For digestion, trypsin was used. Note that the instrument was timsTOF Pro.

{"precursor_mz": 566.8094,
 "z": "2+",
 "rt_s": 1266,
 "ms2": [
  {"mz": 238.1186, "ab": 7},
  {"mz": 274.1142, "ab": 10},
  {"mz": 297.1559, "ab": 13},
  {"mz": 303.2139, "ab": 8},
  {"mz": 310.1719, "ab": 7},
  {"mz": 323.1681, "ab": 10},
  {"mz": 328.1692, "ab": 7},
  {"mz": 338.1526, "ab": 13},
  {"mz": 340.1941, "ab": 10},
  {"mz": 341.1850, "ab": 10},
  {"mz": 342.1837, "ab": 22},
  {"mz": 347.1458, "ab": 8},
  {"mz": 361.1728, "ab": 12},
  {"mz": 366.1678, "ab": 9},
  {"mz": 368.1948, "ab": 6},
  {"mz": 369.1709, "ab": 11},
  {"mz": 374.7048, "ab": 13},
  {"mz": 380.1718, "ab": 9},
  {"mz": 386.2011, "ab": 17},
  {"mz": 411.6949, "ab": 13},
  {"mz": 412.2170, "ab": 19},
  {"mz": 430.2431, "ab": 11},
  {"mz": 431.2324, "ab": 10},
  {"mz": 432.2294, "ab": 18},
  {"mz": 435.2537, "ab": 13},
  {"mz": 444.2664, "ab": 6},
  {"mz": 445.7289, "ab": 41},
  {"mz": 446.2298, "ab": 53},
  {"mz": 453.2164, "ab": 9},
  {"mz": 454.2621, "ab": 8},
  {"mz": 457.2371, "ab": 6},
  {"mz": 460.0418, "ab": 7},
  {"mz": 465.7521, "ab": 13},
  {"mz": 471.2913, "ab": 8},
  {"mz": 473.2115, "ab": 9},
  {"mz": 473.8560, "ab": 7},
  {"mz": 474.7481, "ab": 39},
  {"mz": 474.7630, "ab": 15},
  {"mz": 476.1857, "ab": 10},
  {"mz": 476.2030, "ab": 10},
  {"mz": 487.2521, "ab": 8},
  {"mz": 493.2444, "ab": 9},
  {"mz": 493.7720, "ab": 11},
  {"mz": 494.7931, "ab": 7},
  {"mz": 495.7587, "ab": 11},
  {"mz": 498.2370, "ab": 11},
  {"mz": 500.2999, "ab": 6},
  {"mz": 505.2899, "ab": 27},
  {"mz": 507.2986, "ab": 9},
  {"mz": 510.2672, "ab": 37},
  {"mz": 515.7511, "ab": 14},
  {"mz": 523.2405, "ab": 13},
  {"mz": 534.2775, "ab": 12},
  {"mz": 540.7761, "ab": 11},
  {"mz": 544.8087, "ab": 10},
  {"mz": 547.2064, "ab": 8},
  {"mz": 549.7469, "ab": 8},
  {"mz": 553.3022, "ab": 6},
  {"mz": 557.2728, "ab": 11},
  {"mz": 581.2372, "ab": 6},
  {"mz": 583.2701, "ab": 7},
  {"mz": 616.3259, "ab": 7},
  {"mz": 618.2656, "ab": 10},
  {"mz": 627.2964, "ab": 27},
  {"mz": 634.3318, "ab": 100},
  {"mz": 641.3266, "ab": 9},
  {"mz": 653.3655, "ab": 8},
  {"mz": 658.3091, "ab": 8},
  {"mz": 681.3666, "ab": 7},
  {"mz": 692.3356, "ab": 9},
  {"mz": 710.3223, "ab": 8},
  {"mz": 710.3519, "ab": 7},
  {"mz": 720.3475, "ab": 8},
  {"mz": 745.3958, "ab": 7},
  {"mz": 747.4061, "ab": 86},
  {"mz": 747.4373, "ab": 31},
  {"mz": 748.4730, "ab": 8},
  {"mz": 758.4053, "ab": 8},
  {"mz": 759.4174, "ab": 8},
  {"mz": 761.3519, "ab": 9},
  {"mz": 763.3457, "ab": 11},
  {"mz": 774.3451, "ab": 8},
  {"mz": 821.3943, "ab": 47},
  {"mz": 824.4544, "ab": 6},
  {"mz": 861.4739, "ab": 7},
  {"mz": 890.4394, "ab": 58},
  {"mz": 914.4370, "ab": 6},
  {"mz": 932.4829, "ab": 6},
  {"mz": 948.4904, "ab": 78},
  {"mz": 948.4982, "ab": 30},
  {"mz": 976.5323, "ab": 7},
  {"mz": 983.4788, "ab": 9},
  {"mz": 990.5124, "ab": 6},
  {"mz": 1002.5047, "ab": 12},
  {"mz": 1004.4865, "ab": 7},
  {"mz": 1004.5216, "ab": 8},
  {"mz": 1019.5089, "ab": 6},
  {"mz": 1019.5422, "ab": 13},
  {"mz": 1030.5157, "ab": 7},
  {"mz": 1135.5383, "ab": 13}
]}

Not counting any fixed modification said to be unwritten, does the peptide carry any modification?
No.

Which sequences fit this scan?
LASNLEAMKR (99%)

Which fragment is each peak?
303.2139 is y2, 505.2899 is y4, 634.3318 is y5, 431.2324 is y7^2, 948.4904 is y8, 474.7481 is y8^2, 510.2672 is y9^2, 386.2011 is b4, 616.3259 is y5-H2O, 1002.5047 is y9-NH3, 368.1948 is b4-H2O

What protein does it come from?
DUF4199 domain-containing protein (CCNA_01133, A0A0H3C5P5), residues 126 to 135.

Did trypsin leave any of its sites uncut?
Yes, 1; the enzyme did not cut after K9.